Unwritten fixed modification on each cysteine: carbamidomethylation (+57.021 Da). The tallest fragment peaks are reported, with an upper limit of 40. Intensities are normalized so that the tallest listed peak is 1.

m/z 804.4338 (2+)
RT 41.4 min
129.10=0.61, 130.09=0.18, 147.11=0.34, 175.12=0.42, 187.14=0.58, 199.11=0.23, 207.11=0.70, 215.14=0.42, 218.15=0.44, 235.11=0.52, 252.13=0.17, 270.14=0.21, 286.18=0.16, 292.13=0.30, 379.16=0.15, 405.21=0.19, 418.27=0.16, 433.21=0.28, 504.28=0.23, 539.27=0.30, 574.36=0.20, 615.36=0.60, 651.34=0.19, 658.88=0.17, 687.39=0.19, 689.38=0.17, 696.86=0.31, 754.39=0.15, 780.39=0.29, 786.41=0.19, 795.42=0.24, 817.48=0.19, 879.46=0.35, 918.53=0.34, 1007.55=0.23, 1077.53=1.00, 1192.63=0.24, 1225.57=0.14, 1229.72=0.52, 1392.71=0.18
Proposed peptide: SFGSPTITKDGVTVAK
Estimated confidence: 0.99
Calculated monoisotopic mass: 1606.8566 Da
Mass error: -2.2 ppm
Intensity explained: 50%
Bond coverage: 10 of 15
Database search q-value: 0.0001
Observed mass: 1606.853 Da
Peak labels: y1-H2O = 129.10; y1-NH3 = 130.09; y1 = 147.11; int(PT) = 199.11; a2 = 207.11; y2 = 218.15; b2 = 235.11; b3 = 292.13; b4 = 379.16; y4 = 418.27; y6 = 574.36; y12++ = 615.36; y13++ = 658.88; y14++ = 687.39; y7 = 689.38; parent-H2O++ = 795.42; y8 = 817.48; y9 = 918.53; y12 = 1229.72
Likely interfering peptide: TLAEGQKVEFEVTR (2+), giving y1 = 175.12; b2 = 215.14; b3 = 286.18; y4 = 504.28; y5 = 651.34; y6 = 780.39; y7 = 879.46; y8 = 1007.55; y10 = 1192.63; y12 = 1392.71

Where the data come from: Sample source (organism): Myxococcus xanthus DK 1622. Sample details: strain: DK1622 derivative. Peptides were generated by digestion with trypsin. Spectra from Q Exactive.